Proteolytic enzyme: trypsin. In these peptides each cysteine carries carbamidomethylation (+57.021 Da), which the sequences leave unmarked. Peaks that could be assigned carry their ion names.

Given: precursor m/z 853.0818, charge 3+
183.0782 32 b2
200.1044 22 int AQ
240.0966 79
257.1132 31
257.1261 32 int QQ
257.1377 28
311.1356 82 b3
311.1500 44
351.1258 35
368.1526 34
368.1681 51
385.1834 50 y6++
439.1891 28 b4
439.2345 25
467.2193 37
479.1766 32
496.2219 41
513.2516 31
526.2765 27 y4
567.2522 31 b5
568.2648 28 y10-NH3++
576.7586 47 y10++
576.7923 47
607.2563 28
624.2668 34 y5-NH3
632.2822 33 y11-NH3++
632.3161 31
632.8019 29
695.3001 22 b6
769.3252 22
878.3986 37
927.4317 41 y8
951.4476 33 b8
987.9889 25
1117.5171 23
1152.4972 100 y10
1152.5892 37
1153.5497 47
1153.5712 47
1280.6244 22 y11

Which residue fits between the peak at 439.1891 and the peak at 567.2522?
Gap: 128.0631 | Match: glutamine (Q) | Residue mass: 128.0586

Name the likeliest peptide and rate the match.
[-17.0265]-QAQQQQQQQVVQPQGTQDNHQK, secure